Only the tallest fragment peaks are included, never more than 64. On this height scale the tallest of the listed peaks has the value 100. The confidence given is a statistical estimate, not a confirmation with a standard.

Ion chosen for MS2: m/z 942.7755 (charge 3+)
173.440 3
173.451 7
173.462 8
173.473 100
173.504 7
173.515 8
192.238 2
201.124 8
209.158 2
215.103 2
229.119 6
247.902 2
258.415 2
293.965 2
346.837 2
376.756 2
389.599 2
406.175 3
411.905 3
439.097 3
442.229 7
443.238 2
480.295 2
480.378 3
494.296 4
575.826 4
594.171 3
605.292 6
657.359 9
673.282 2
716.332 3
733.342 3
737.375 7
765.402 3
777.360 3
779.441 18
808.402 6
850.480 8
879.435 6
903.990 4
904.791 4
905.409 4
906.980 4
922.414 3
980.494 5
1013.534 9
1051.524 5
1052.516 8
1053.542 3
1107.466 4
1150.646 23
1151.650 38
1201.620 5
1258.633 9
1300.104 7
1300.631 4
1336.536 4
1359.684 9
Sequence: VEGDTC(+58.01)SLNEFTITGSTYAPIGEVHK (confidence 0.90)
PTMs: carboxymethylation on C6
Formula: C122H188N30O45S
Error: -0.7 ppm
Share of listed intensity explained: 18%
Bond coverage: 7 of 25
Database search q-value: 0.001
Order taken from the database: V1-E2, G3-I13, S16-T17, P20-K26
Fragment matches: 779.441 [y7]; 850.480 [y8]; 1013.534 [y9]; 1201.620 [y11]; 1258.633 [y12]; 1359.684 [y13]; 229.119 [b2]; 1336.536 [b12-H2O]; 201.124 [a2]

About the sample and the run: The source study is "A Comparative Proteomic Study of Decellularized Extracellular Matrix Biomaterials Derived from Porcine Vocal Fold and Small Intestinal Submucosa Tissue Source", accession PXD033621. The sample was taken from Sus scrofa. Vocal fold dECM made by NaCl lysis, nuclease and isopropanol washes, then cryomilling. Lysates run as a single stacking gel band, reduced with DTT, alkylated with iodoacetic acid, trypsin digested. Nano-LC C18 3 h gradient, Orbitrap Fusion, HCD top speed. Experimental condition: material: vocal fold; treatment: native (not decellularized). The protease used was trypsin. Acquisition was done on Orbitrap Fusion.